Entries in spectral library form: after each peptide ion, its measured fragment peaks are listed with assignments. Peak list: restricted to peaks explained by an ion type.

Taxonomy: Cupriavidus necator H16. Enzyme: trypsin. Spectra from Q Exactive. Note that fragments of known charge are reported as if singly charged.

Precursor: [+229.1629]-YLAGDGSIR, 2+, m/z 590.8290
```
112.088 ... 4 (R-17 immonium)
136.077 ... 9 (Y immonium)
158.093 ... 6 (y1-17)
175.120 ... 29 (y1)
230.172 ... 100 (whole tag)
271.178 ... 5 (y2-17)
365.240 ... 6 (a1)
393.235 ... 12 (b1)
432.259 ... 30 (y4)
506.320 ... 10 (b2)
577.356 ... 5 (b3)
675.342 ... 5 (y7)
749.405 ... 15 (b5)
788.429 ... 7 (y8)
806.426 ... 7 (b6)
865.464 ... 5 (a7)
893.459 ... 9 (b7)
```
Est. probability: 0.99

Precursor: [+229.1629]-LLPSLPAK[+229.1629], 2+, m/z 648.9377
```
185.094 ... 5 (internal PS)
230.172 ... 100 (whole tag)
315.262 ... 27 (a1)
343.257 ... 68 (b1)
376.278 ... 37 (y1)
428.346 ... 8 (a2)
447.316 ... 9 (y2)
456.341 ... 47 (b2)
544.369 ... 61 (y3)
640.426 ... 8 (b4)
657.452 ... 7 (y4)
725.516 ... 6 (a5)
753.510 ... 9 (b5)
841.538 ... 49 (y6)
954.621 ... 12 (y7)
```
Est. probability: 0.99

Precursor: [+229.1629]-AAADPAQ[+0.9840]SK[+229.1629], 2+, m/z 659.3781
```
230.172 ... 100 (whole tag)
273.214 ... 10 (a1)
301.209 ... 18 (b1)
372.247 ... 14 (b2)
376.278 ... 44 (y1)
443.284 ... 5 (b3)
463.312 ... 10 (y2)
558.312 ... 51 (b4)
592.352 ... 5 (y3)
760.443 ... 47 (y5)
946.502 ... 5 (y7)
```
Est. probability: 0.90

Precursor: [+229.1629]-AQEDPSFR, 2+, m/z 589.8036
```
112.088 ... 9 (R-17 immonium)
120.082 ... 14 (F immonium)
158.093 ... 10 (y1-17)
175.120 ... 38 (y1)
230.171 ... 91 (whole tag)
273.214 ... 9 (a1)
301.209 ... 15 (b1)
305.162 ... 7 (y2-17)
429.267 ... 7 (b2)
489.246 ... 10 (y4-17)
506.274 ... 100 (y4)
530.314 ... 8 (a3)
558.310 ... 9 (b3)
673.336 ... 64 (b4)
857.420 ... 5 (b6)
```
Est. probability: 0.99

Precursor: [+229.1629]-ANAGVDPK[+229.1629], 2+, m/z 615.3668
```
230.171 ... 59 (whole tag)
273.213 ... 7 (a1)
301.208 ... 13 (b1)
376.277 ... 16 (y1)
415.251 ... 9 (b2)
458.294 ... 5 (a3)
473.330 ... 100 (y2)
486.288 ... 6 (b3)
543.310 ... 8 (b4)
588.358 ... 3 (y3)
642.378 ... 6 (b5)
757.405 ... 56 (b6)
1229.731 ... 63 (precursor)
```
Est. probability: 0.99